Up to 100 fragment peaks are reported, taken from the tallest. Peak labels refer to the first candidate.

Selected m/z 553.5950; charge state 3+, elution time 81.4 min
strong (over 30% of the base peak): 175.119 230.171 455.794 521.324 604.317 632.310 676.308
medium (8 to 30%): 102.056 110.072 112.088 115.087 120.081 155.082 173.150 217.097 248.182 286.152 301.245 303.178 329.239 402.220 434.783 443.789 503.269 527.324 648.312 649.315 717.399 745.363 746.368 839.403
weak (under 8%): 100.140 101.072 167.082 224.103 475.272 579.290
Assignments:
| m/z | ion |
|---|---|
| 175.119 | y1 +R |
| 303.178 | y2 +Q |
| 579.290 | y4 +FE |
| 402.220 | b2 +[TMT6plex]-GD |
| 503.269 | b3 +T |
| 632.310 | b4 +E |
| 286.152 | y2-NH3 |
| 648.312 | y5-H3PO4 |
| 745.363 | y6-H3PO4 |
| 475.272 | a3 |
| 604.317 | a4 |
| 101.072 | Imm-Q |
| 102.056 | Imm-E |
| 112.088 | Imm-R-NH3 |
| 120.081 | Imm-F |
| 230.171 | cleaved tag |
Best hit: [TMT6plex]-GDTELAPS[Phospho]FEQR
Probability correct: 99%
Close rivals: none
Error: +4.8 ppm; Intensity explained: 56%; Bonds covered: 6 of 11; Protein's organism: Mus musculus; Stretches of unproven order: G1-D2, L5-S8, F9-E10

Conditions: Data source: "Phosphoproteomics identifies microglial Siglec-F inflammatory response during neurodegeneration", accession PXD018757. Organism: Mus musculus. Recorded for this sample: method: TMT labelled, phosphopeptide enrichment, LC-MS/MS. The peptides result from digestion with trypsin. Dissociation method: HCD.